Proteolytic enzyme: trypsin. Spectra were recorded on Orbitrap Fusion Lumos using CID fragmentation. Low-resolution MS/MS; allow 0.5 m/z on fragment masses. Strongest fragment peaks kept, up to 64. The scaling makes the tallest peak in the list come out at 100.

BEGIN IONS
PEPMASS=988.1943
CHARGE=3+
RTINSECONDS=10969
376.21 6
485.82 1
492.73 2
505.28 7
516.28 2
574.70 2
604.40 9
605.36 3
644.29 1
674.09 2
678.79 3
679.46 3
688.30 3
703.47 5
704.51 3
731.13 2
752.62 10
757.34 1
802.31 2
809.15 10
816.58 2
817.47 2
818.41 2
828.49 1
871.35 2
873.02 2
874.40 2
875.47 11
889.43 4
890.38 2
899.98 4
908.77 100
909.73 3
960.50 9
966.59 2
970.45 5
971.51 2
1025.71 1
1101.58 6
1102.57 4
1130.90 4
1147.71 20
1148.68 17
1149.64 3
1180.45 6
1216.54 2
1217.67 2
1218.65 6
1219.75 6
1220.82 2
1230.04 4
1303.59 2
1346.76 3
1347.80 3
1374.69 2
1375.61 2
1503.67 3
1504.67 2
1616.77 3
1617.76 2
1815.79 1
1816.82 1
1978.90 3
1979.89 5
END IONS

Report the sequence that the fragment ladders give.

Precursor: m/z 988.1943; charge: 3+; neutral mass: 2961.561 Da.

Reading from the C-terminal end, the y series starts at water plus a proton (19.018):
y1 376.21: +357.19 = K(+229.16)
y2 505.28: +129.07 = E
y3 604.40: +99.12 = V
y4 703.47: +99.07 = V
y5 816.58: +113.11 = L/I
y 1147.71: +331.13 = a gap of unknown composition
y 1218.65: +70.94 = A
y 1346.76: +128.11 = Q
From the end of the y ladder to the whole peptide (MH+): 1615.81 = a gap of unknown composition

b series, read from the N-terminus, starting from a proton (1.007):
b 802.31: +801.30 = a gap of unknown composition
b 889.43: +87.12 = S
b 1101.58: +212.15 = a gap that fits D + P, or L/I + V (order open)
b 1216.54: +114.96 = D
b 1303.59: +87.05 = S
b 1374.69: +71.10 = A
b 1503.67: +128.98 = E
b 1616.77: +113.10 = L/I
b 1815.79: +199.02 = a gap that fits A + Q (order open)
b 1978.90: +163.11 = Y

Across the two ladders, b 1978.90 to the complement of y 816.58: 168.10 = a gap that fits A + P (order open)

Partial sequence: [801.30 Da]S[212.15 Da]DSAELQAY[168.10 Da]LVVEK(+229.16). L is written for L/I.

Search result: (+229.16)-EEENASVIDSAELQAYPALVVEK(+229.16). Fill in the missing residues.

(+229.16)-EEENA accounts for the 801.30 gap (calc. 801.371).
VI accounts for the 212.15 gap (calc. 212.152).
PA accounts for the 168.10 gap (calc. 168.090).
The peptide's calculated mass is 2961.559 Da.

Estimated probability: 99%
Peak identities: 376.21 y1, 505.28 y2, 604.40 y3, 703.47 y4, 816.58 y5, 1147.71 y8, 1218.65 y9, 1346.76 y10, 802.31 b5, 889.43 b6, 1101.58 b8, 1216.54 b9, 1303.59 b10, 1374.69 b11, 688.30 b11++, 1503.67 b12, 752.62 b12++, 1616.77 b13, 809.15 b13++, 1815.79 b15, 908.77 b15++, 1978.90 b16, 970.45 b7-H2O, 678.79 b11-H2O++, 960.50 a7, 605.36 y3 M+1, 704.51 y4 M+1, 890.38 b6 M+1, 1102.57 b8 M+1, 1148.68 y8 M+1, 1217.67 b9 M+1, 1347.80 y10 M+1, 1375.61 b11 M+1, 1504.67 b12 M+1, 1617.76 b13 M+1, 1816.82 b15 M+1